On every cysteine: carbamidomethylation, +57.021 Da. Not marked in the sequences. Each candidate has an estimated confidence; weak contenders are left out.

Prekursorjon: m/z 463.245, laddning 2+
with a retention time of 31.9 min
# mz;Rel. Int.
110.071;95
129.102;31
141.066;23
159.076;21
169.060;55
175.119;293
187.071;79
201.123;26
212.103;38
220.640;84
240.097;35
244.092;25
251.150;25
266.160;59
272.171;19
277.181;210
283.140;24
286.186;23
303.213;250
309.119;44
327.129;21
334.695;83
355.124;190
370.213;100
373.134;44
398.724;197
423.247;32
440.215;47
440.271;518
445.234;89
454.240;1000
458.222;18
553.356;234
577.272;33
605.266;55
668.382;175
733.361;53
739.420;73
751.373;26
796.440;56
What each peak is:
175.119,y(1) +R
303.213,y(2) +K
440.271,y(3) +H
553.356,y(4) +I
277.181,y(4)^2
668.382,y(5) +D
334.695,y(5)^2
739.420,y(6) +A
370.213,y(6)^2
796.440,y(7) +G
398.724,y(7)^2
187.071,b(2) +EG
373.134,b(4) +AD
751.373,b(7) +IHK
286.186,y(2)-17
423.247,y(3)-17
169.060,b(2)-18
240.097,b(3)-18
355.124,b(4)-18
605.266,b(6)-18
733.361,b(7)-18
159.076,a(2)
454.240,prec-18^2
244.092,int GAD
251.150,int IH
266.160,int HK
110.071,immonium H
Proposed sequence: EGADIHKR
Posterior probability: 99%
Elemental formula: C38H64N14O13; Calculated monoisotopic mass: 924.4777 Da; Explained intensity: 89%; Backbone bonds with an ion: 7 of 7; Protein: Endothelial lipase (LIPG, Q9Y5X9); Residues: 200-207; Organism: Homo sapiens; Order not fixed by the main ion series: none

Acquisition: The sample originates from Homo sapiens. The fragmentation method was HCD.